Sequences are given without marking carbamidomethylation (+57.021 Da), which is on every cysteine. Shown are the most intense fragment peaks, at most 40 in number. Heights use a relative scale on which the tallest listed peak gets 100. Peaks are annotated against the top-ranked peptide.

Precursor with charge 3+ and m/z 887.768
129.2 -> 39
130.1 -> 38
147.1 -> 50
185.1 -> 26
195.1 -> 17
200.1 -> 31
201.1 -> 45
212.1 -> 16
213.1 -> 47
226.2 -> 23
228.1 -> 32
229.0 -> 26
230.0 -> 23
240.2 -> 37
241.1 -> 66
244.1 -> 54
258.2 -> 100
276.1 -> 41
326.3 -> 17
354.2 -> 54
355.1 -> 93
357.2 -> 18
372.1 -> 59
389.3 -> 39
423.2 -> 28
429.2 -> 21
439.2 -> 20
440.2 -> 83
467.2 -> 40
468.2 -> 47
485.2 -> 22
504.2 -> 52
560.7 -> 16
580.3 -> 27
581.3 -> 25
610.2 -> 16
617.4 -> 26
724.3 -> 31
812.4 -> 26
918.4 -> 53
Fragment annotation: 258.2 is b2 | 355.1 is b3-NH3 | 440.2 is y7++ | 241.1 is b2-NH3 | 372.1 is b3 | 354.2 is b3-H2O | 918.4 is y15++ | 504.2 is y4 | 147.1 is y1 | 468.2 is b4-NH3 | 276.1 is y2 | 389.3 is y3 | 129.2 is y1-H2O | 580.3 is b5-H2O | 812.4 is y13++ | 617.4 is y5 | 485.2 is b4 | 195.1 is y3++
Ranking:
- QENILVEPDTDEQRDYVIDLEK | 99%
PTMs: none
Elemental formula: C114H181N29O44
Theoretical neutral mass: 2660.2817 Da
Intensity explained: 59%
Cleavages seen: 11 of 21
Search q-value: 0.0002
Neutral mass: 2660.282 Da

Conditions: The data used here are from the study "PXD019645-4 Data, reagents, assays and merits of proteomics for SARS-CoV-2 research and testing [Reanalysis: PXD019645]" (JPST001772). Cell lysates digested, fractionated, analysed by LC-MS/MS on an Orbitrap Fusion Lumos. The peptides come from proteins digested with trypsin. Which instrument? Orbitrap Fusion Lumos. Fragment tolerance: 0.5 m/z.